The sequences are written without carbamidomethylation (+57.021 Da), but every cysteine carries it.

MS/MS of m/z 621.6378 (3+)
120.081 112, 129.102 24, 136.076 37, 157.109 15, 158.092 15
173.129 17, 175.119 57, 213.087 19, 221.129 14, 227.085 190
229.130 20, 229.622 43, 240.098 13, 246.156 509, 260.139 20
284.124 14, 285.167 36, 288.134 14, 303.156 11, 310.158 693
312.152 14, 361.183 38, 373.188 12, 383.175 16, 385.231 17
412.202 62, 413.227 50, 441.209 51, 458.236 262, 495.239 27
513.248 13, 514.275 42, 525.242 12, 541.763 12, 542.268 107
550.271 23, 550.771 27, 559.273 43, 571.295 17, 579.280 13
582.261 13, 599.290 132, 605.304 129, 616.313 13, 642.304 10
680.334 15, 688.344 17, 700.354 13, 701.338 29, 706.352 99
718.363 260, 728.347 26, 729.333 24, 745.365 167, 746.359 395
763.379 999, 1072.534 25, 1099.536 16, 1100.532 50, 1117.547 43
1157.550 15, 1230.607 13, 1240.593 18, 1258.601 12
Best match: RQQEGFK(bio)GTFPDAR
Probability: 90%
Mods: biotinylation on K7
Error: +1.2 ppm
Share of listed intensity explained: 79%
Bonds covered: 12 of 13
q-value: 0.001
Species: Mus musculus
Precursor neutral mass: 1861.892 Da
Order taken from the database: R1-Q2
Fragment matches:
- 120.081: imm. F
- 157.109: y1-H2O+
- 158.092: y1-NH3+
- 175.119: y1+
- 213.087: internal-PD
- 229.130: y2-NH3+
- 229.622: y4++
- 246.156: y2+
- 284.124: internal-PDA
- 285.167: b2+
- 303.156: y5++
- 361.183: y3+
- 373.188: y7-H2O++
- 385.231: a3+
- 412.202: internal-K(bio)G
- 413.227: b3+
- 441.209: y4-NH3+
- 458.236: y4+
- 495.239: internal-K(bio)GT-H2O
- 513.248: internal-K(bio)GT
- 514.275: a4+
- 525.242: b4-NH3+
- 541.763: b7-H2O++
- 542.268: b4+
- 550.271: y8-H2O++
- 550.771: b7++
- 559.273: y8++
- 571.295: a5+
- 579.280: b8++
- 582.261: b5-NH3+
- 599.290: b5+
- 605.304: y5+
- 688.344: y6-H2O+
- 706.352: y6+
- 718.363: a6+
- 728.347: b6-H2O+
- 729.333: b6-NH3+
- 745.365: y7-H2O+
- 746.359: b6+
- 763.379: y7+
- 1072.534: a7+
- 1099.536: y8-H2O+
- 1100.532: b7+
- 1117.547: y8+
- 1157.550: b8+
- 1230.607: a9+
- 1240.593: b9-H2O+
- 1258.601: b9+

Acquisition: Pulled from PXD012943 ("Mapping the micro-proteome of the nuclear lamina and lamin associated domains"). This one is from Mus musculus. Nuclei isolated, lysed in urea, trypsin digested, biotinylated peptides enriched with anti-biotin antibody (BioSITe), C18 desalted; nanoLC-MS/MS on Orbitrap Fusion Lumos, 95 min gradient, HCD. Cleaved with trypsin. Fragmentation mode: HCD.